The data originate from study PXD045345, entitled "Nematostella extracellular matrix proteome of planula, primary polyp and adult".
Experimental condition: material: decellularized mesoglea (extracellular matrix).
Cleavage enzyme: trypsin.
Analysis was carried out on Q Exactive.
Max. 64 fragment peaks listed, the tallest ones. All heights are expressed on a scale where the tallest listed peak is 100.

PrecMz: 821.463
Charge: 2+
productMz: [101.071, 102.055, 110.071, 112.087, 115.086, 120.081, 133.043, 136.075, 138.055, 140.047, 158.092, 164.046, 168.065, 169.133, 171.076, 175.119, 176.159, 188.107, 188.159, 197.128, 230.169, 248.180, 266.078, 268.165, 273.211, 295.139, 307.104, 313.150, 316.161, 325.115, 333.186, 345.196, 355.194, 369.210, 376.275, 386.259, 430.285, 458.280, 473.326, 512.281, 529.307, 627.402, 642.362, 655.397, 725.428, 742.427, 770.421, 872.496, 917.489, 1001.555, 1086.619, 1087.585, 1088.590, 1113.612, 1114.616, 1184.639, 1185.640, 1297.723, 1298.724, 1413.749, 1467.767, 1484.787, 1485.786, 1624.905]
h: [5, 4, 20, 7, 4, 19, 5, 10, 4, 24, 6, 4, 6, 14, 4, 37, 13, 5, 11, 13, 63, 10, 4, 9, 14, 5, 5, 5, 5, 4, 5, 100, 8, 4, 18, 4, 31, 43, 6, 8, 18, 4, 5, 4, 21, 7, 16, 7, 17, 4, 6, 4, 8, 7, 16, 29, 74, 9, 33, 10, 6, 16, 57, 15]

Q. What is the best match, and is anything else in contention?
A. (+229.16)-DLPSQFPVPVASR (99%)

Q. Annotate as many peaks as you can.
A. 101.07 [Imm-Q] | 112.09 [Imm-R-NH3] | 120.08 [Imm-F] | 158.09 [y1-NH3] | 169.13 [internal PV-CO] | 175.12 [y1] | 197.13 [internal PV] | 230.17 [intact tag] | 268.17 [internal PVA] | 295.14 [internal PSQ-H2O] | 313.15 [internal PSQ] | 316.16 [y3-NH3] | 333.19 [y3] | 345.20 [b1] | 355.19 [internal PVAS] | 430.29 [a2] | 458.28 [b2] | 512.28 [y5-NH3] | 529.31 [y5] | 642.36 [b4] | 725.43 [y7] | 742.43 [a5] | 770.42 [b5] | 872.50 [y8] | 917.49 [b6] | 1087.59 [y10] | 1113.61 [b8] | 1184.64 [y11] | 1297.72 [y12]

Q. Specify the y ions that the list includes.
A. y1, y3, y5, y7, y8, y10, y11 and y12.

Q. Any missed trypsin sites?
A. No.

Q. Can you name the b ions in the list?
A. b1, b2, b4, b5, b6 and b8.

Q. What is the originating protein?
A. Xaa-Pro dipeptidase (NEMVEDRAFT_v1g236342, A7RHF5), residues 484 to 496.